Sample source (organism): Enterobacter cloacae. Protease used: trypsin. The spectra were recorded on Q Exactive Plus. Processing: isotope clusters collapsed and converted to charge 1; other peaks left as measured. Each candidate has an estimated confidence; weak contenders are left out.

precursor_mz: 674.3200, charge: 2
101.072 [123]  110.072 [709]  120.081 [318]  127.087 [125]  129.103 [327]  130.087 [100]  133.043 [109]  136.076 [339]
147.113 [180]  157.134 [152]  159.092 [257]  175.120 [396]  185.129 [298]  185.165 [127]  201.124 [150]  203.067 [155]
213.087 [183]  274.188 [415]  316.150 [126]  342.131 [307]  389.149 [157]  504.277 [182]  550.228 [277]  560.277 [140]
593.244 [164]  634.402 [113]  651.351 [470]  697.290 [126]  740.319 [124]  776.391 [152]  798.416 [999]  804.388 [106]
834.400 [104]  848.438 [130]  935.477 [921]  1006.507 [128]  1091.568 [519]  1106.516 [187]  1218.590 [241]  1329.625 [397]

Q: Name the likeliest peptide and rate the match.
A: [+27.9949]-TPDAHFFTEVR
Reliability: 0.85

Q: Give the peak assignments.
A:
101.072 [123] [?]  110.072 [709] [imm H]  120.081 [318] [imm F]  127.087 [125] [?]  129.103 [327] [?]  130.087 [100] [?]  133.043 [109] [?]  136.076 [339] [?]
147.113 [180] [?]  157.134 [152] [?]  159.092 [257] [?]  175.120 [396] [y1]  185.129 [298] [?]  185.165 [127] [?]  201.124 [150] [?]  203.067 [155] [?]
213.087 [183] [internal PD]  274.188 [415] [y2]  316.150 [126] [?]  342.131 [307] [b3]  389.149 [157] [?]  504.277 [182] [y4]  550.228 [277] [b5]  560.277 [140] [?]
593.244 [164] [?]  634.402 [113] [?]  651.351 [470] [y5]  697.290 [126] [b6]  740.319 [124] [?]  776.391 [152] [?]  798.416 [999] [y6]  804.388 [106] [?]
834.400 [104] [?]  848.438 [130] [?]  935.477 [921] [y7]  1006.507 [128] [y8]  1091.568 [519] [?]  1106.516 [187] [?]  1218.590 [241] [y10]  1329.625 [397] [?]

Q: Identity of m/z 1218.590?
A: m/z 1218.590 is labelled y10, which refers to the last 10 residues (PDAHFFTEVR), charge 1+.

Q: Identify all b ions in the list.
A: b3, b5 and b6.

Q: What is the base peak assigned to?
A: That's y6 at m/z 798.416, in other words the last 6 residues (FFTEVR), charge 1+.